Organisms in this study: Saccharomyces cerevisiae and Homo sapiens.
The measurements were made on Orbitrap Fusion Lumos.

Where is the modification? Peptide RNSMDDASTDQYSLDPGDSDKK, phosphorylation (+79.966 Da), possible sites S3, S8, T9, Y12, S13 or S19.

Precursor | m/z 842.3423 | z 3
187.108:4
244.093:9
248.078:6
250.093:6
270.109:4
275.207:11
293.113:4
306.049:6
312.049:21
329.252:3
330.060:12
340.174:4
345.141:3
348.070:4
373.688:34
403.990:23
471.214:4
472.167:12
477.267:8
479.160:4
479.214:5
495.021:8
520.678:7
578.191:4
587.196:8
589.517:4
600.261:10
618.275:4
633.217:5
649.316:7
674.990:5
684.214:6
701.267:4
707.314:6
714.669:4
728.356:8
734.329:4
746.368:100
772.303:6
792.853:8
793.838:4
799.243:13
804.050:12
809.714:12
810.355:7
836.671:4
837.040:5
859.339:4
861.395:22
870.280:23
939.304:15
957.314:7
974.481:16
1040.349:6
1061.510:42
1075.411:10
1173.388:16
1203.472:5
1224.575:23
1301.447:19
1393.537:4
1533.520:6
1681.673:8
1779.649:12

Answer: S3 (RNS[Phospho]MDDASTDQYSLDPGDSDKK). For b5 at 684.214, b6 at 799.243 and b7 at 870.280, S3 gives a match and placement on S8 gives none. When tested against b6 at 799.243, b7 at 870.280 and b8 at 957.314, the placement at S3 holds and the placement at T9 does not. Supporting ion data: b7 at 870.280, y11 at 1224.575 and b11 at 1301.447. Fit: S3, not Y12.

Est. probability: 99%
Annotation:
y2 275.207
y4 477.267
y6 649.316
y7 746.368
y7²⁺ 373.688
y8 861.395
y9 974.481
y10 1061.510
y11 1224.575
y13²⁺ 734.329
b5 684.214
b6 799.243
b7 870.280
b8 957.314
b8²⁺ 479.160
b10 1173.388
b10²⁺ 587.196
b11 1301.447
b15 1779.649
y3-NH3²⁺ 187.108
y7-H2O 728.356
b3-H3PO4 340.174
b4-H3PO4 471.214
b6-H3PO4 701.267
b7-H3PO4 772.303
b8-H3PO4 859.339
b8-H2O 939.304
b9-H2O 1040.349
b9-H2O²⁺ 520.678
b10-H3PO4 1075.411
b10-H2O²⁺ 578.191
b11-H3PO4 1203.472
b13-H2O 1533.520
b15-H3PO4 1681.673
prec-NH3³⁺ 836.671
DQ internal 244.093
DPG internal 270.109
TDQ internal 345.141
PGDSD internal 472.167
YSLD internal 479.214
PGDSDK internal 600.261